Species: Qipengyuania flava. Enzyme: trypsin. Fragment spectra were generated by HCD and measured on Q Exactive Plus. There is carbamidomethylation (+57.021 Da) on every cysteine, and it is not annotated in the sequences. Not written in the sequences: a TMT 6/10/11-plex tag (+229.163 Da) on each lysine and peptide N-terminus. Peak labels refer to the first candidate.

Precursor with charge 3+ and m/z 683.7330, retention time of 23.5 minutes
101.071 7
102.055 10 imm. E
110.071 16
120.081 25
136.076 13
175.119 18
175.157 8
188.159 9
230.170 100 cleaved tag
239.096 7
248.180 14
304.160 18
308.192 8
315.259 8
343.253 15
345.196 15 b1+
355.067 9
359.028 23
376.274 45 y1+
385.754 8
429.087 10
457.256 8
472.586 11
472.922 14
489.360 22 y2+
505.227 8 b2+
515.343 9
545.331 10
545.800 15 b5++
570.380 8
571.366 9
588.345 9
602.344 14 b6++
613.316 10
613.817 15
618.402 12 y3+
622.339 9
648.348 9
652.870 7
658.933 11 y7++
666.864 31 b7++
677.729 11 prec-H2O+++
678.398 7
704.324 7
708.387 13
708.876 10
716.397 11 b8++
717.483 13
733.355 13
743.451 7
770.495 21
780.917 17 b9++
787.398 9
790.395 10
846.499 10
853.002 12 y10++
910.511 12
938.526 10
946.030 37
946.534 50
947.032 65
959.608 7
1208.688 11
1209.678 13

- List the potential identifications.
  1) DCVEKLEVELK (confidence 0.99)

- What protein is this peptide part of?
  Serine acetyltransferase (D0Y83_13740, A0A5P6NDR9), residues 200 to 210; the same sequence is also encoded elsewhere (other genes: 1).